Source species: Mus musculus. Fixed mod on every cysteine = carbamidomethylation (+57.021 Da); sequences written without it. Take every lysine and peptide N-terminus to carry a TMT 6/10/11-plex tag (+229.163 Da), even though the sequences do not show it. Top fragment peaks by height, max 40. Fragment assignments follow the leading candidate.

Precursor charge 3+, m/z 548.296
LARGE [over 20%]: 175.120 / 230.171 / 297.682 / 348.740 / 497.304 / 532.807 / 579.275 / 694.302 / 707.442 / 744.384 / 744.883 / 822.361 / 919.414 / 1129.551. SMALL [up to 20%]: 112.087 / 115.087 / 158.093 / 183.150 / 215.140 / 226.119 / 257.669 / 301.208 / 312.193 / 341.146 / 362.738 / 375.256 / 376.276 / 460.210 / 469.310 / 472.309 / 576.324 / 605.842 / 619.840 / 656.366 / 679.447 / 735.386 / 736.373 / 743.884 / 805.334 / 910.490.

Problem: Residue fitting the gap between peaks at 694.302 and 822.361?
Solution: The residue matching the gap of 128.059 is glutamine (Q), residue mass 128.059.

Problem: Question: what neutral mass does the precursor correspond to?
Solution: M = (m/z − 1.00728) × 3 = 1641.866 Da.

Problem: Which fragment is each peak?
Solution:
y1 175.12
y5 694.30
y6 822.36
y7 919.41
y7(2+) 460.21
y1-17 158.09
y6-17 805.33
Imm-R-17 112.09
intact tag 230.17

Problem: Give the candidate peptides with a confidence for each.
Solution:
- KHPQNEM[Oxidation]ER (0.99)

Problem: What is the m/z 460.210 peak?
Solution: m/z 460.210 corresponds to y7(2+), i.e. the last 7 residues (PQNEMER), charge 2+.

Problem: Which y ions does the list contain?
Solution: y1, y5, y6 and y7.